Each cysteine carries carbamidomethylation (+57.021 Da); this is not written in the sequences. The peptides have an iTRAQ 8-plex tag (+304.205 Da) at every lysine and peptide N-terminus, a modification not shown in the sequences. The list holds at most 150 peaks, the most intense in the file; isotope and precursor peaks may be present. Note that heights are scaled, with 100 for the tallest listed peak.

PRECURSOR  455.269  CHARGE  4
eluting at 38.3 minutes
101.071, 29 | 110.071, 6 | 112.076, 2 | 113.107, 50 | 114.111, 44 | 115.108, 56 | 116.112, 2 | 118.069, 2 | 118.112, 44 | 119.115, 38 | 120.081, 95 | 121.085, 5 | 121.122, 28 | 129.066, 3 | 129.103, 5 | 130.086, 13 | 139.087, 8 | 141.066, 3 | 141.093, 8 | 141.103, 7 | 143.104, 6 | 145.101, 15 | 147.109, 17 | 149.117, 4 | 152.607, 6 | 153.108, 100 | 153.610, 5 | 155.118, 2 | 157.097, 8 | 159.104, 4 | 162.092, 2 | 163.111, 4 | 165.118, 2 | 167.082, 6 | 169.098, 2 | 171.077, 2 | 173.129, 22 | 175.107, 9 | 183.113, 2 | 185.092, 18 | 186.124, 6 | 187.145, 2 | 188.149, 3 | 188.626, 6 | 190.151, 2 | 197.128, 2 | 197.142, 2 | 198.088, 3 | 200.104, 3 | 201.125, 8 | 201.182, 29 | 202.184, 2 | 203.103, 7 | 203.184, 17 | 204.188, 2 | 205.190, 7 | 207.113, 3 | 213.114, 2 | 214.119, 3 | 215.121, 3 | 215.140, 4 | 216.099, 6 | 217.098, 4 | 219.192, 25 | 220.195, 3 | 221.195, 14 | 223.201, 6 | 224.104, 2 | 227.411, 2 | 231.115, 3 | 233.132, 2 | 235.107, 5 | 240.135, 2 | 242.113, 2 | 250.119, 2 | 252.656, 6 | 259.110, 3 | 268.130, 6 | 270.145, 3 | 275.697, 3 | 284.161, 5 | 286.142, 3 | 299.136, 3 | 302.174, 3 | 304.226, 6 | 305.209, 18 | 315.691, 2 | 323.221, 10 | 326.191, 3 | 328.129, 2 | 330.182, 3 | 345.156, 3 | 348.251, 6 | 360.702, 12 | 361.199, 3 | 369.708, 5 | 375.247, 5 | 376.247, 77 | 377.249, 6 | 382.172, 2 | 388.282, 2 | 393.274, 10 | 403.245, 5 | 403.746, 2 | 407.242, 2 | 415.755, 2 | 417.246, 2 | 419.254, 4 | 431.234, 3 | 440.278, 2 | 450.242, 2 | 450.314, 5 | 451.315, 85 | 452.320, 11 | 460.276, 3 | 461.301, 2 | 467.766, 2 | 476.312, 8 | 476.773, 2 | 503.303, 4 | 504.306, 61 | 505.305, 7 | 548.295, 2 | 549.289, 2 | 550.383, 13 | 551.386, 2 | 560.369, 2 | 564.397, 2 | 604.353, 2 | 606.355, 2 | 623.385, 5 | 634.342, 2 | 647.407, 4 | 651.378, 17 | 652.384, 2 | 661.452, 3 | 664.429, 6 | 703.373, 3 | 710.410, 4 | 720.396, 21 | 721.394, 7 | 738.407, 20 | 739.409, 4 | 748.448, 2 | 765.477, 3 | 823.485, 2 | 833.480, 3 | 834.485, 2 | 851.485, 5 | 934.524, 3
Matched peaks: y1 451.315, b1 376.247, b2 504.306, tag reporter 115.108, tag reporter 113.107, tag reporter 114.111, tag reporter 118.112, tag reporter 119.115, Imm-Q 101.071, tag reporter 121.122, b4-H2O 720.396, b4 738.407, whole tag 305.209, b3 651.378, y2 550.383, y1 isotope 452.320, a2 476.312, b4-H2O isotope 721.394, b2 isotope 505.305, y3 664.429, a1 348.251, b1 isotope 377.249, a3 623.385, b5 851.485, y3-NH3 647.407, b4 isotope 739.409, a4 710.410, b5-H2O 833.480, y2++ 275.697, y4 765.477, b6-H2O 934.524, y4-NH3 748.448, y2 isotope 551.386, b5-H2O isotope 834.485, b3-NH3 634.342, tag reporter 116.112, b3 isotope 652.384
Candidate sequences:
  AQFSITTTNVK (prob. 0.99)
PTMs: only the fixed ones | Theoretical neutral mass: 1817.0508 Da | Matched intensity: 48% | Bonds covered: 9 of 10 | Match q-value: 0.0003 | Stretches of unproven order: none

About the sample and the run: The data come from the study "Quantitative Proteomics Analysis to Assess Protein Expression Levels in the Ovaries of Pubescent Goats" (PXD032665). organism=Capra hircus. Sample details: strain: Anhui white goat; material: ovary; itraq mix: prepubertal and pubertal ovaries. The digest was prepared with trypsin. The instrument in this experiment was Q Exactive HF.